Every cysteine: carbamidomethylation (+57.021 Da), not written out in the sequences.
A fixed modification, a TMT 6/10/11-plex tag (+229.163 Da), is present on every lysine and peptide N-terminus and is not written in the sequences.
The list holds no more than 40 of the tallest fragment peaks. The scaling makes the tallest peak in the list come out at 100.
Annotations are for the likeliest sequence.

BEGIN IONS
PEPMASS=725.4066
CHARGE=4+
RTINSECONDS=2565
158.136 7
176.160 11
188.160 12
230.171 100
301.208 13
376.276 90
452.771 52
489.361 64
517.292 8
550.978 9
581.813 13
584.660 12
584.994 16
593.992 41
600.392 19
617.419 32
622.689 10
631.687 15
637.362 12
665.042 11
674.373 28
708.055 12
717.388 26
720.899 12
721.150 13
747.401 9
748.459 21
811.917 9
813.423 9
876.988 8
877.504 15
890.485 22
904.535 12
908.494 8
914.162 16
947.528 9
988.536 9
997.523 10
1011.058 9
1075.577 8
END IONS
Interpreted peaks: 230.171 intact tag; 301.208 b1; 376.276 y1; 452.771 b4 2+; 489.361 y2; 517.292 b5 2+; 550.978 b8 3+; 581.813 b6 2+; 593.992 b9 3+; 600.392 y3-NH3; 617.419 y3; 631.687 b10 3+; 674.373 b11 3+; 717.388 b12 3+; 720.899 precursor-NH3 4+; 721.150 precursor-NH3 4+ M+1; 748.459 y4; 877.504 y5; 890.485 b9 2+; 904.535 b4; 988.536 y6-NH3; 1011.058 b11 2+; 1075.577 b12 2+
Peptide: AMKDEEKMELQEMQLK selected as M+1
Probability: 90%
Other candidates: -
Modifications: only the fixed ones
Elemental formula: C114[13C]16H221N25[15N]4O37S3
Explained intensity: 78%
Bond coverage: 12 of 15
Precursor neutral mass: 2897.597 Da (M+1 peak)
Residues whose order the peaks leave open: M2-D4, K7-M8

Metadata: This one is from Mus musculus. Sample conditions: strain: C57BL/6 background; material: tibialis anterior muscle; health: mixed: healthy and Duchenne muscular dystrophy models; time: 80 weeks of age; multiplexed genotypes: wild type, mdx, mdx52 (3 mice each); fraction: IEF fraction 61. The proteins underwent trypsin digestion. Instrument: Q Exactive (fragmentation by HCD).